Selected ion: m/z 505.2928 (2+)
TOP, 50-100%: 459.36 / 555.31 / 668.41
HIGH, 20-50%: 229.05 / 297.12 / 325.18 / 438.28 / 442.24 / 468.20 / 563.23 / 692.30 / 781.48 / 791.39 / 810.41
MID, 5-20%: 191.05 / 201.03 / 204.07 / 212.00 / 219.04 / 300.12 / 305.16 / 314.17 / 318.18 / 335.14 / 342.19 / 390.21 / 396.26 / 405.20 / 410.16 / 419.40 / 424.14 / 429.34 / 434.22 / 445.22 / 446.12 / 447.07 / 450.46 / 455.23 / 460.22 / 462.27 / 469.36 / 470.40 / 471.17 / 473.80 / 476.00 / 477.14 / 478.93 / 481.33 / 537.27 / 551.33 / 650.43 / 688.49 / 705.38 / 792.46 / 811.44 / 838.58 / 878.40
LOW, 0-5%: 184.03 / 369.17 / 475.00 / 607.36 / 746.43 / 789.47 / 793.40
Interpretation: [Carbamidomethyl]-NGLILHTGK (0.65)
Observed mass: 1008.571 Da
Peak identities: {"201.03": "a2", "204.07": "y2", "212.00": "b2-NH3", "229.05": "b2", "305.16": "y3", "314.17": "a3", "325.18": "b3-NH3", "342.19": "b3", "438.28": "b4-NH3", "442.24": "y4", "455.23": "b4", "537.27": "y5-H2O", "551.33": "b5-NH3", "555.31": "y5", "650.43": "y6-H2O", "668.41": "y6", "705.38": "b6", "781.48": "y7", "789.47": "b7-NH3", "838.58": "y8"}

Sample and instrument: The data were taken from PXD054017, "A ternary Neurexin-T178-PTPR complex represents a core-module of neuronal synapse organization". Species in the dataset: Mus musculus and Rattus norvegicus. Experimental condition: material: brain membrane fraction; treatment: affinity purification with anti-NRX1-3; method: Orbitrap Elite, CID top10. Enzyme used for proteolysis: trypsin. Expect fragment mass errors of up to 0.5 m/z.